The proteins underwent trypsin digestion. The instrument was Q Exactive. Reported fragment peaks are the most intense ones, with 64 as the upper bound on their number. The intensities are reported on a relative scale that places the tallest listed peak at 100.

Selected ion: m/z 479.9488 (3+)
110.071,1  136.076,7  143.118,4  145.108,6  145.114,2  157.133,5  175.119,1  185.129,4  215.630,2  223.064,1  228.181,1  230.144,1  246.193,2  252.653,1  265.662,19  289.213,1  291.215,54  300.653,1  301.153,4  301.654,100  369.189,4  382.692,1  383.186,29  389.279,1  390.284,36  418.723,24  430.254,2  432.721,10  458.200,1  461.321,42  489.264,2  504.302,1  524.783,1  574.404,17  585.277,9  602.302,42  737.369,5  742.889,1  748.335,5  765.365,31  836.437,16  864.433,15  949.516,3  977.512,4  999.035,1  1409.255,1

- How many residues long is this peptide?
  Length: 10 residues.

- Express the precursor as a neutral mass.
  Multiplying (m/z − 1.00728) by 3 gives a neutral mass of 1436.825 Da.

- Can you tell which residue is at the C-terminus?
  K = lysine.

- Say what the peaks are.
  291.22  y1
390.28  y2
461.32  y3
574.40  y4
430.25  b2
215.63  b2 2+
602.30  b4
301.65  b4 2+
765.37  b5
383.19  b5 2+
864.43  b6
432.72  b6 2+
977.51  b7
489.26  b7 2+
524.78  b8 2+
585.28  b4-NH3
748.34  b5-NH3
737.37  a5
836.44  a6
157.13  int. LA-CO
185.13  int. LA
136.08  immonium Y
145.11  tag ion

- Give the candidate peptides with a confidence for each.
  1) [+144.1021]-ERGDYVLAVK[+144.1021] | very strong

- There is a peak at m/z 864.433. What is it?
  The signal at m/z 864.433 is annotated b6: the first 6 residues (ERGDYV), charge 1+.

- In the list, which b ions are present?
  b2, b4, b5, b6, b7 and b8.